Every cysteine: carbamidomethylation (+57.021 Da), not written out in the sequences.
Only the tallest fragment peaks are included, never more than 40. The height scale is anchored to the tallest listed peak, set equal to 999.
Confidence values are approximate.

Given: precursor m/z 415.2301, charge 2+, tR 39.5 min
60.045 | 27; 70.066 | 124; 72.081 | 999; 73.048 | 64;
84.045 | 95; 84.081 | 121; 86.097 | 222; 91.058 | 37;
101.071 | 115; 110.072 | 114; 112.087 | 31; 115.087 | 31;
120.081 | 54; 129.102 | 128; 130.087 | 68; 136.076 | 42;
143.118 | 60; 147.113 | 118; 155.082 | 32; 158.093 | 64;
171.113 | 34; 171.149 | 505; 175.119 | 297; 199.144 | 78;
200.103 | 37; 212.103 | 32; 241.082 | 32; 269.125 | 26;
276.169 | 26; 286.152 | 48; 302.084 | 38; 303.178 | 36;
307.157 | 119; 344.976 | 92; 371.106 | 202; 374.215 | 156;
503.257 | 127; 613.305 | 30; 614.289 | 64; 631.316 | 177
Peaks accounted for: 175.119 (y1); 303.178 (y2); 374.215 (y3); 503.257 (y4); 631.316 (y5); 199.144 (b2); 158.093 (y1-NH3); 286.152 (y2-NH3); 613.305 (y5-H2O); 614.289 (y5-NH3); 307.157 (y5-H2O++); 171.149 (a2); 200.103 (AQ internal); 72.081 (V immonium); 84.045 (E-H2O immonium); 101.071 (Q immonium); 112.087 (R-NH3 immonium)
Candidate sequences: {"VVQEAQR": 0.99}
Mods: none
Elemental formula: C34H60N12O12
Error: +0.3 ppm
Matched intensity: 63%
Backbone bonds with an ion: 5 of 6

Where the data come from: Biological source: Staphylococcus aureus. Sample details: strain: SA191REV (sequence type 239); material: cells; medium: LB. The peptides result from digestion with trypsin. Spectrometer: Q Exactive HF.